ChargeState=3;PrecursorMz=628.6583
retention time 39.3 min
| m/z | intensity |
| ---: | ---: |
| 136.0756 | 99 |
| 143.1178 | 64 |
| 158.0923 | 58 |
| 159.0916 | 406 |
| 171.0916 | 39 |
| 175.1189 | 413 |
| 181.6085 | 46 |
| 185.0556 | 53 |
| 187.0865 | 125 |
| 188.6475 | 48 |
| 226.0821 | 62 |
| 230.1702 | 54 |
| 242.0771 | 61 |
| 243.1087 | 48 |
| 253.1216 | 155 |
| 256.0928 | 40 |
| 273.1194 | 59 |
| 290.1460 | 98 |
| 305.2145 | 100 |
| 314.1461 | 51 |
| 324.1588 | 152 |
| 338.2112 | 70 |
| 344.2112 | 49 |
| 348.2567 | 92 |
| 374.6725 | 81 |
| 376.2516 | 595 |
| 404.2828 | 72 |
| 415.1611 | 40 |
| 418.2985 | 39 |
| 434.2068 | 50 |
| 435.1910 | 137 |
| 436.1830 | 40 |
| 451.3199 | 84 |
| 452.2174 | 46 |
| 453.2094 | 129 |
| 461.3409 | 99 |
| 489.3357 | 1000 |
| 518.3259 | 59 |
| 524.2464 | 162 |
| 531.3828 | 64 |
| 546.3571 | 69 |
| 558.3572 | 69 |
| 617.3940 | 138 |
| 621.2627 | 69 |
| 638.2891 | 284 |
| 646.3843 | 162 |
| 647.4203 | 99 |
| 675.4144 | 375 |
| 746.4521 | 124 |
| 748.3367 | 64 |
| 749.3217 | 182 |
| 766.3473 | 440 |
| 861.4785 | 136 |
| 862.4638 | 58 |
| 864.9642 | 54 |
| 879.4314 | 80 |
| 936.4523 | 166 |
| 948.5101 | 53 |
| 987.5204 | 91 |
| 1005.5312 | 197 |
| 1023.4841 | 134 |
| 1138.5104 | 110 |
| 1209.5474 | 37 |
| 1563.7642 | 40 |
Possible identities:
* [TMTpro]-ALWADSGIQNAYDR [0.99]
Share of listed intensity explained: 74% | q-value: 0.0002 | Protein match: Guanine nucleotide-binding protein subunit alpha-13 (GNA13, Q14344) | Stretches of unproven order: none
Assigned peaks: 136.0756 is immonium Y | 158.0923 is y1-NH3 | 159.0916 is immonium W | 175.1189 is y1 | 243.1087 is internal QN | 273.1194 is y2-NH3 | 290.1460 is y2 | 305.2145 is tag ion | 314.1461 is internal QNA | 348.2567 is a1 | 374.6725 is y6-H2O++ | 376.2516 is b1 | 436.1830 is y3-NH3 | 453.2094 is y3 | 461.3409 is a2 | 489.3357 is b2 | 524.2464 is y4 | 621.2627 is y5-NH3 | 638.2891 is y5 | 647.4203 is a3 | 675.4144 is b3 | 746.4521 is b4 | 748.3367 is y6-H2O | 749.3217 is y6-NH3 | 766.3473 is y6 | 861.4785 is b5 | 879.4314 is y7 | 936.4523 is y8 | 948.5101 is b6 | 987.5204 is b7-H2O | 1005.5312 is b7 | 1023.4841 is y9 | 1138.5104 is y10 | 1209.5474 is y11

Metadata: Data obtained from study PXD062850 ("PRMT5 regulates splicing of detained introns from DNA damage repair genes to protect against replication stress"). In terms of species, the sample is from Homo sapiens. Sample details: material: Merkel cell carcinoma cells. Protease used: trypsin. The peptide ions were fragmented by HCD; the mass spectrometer was Orbitrap Eclipse.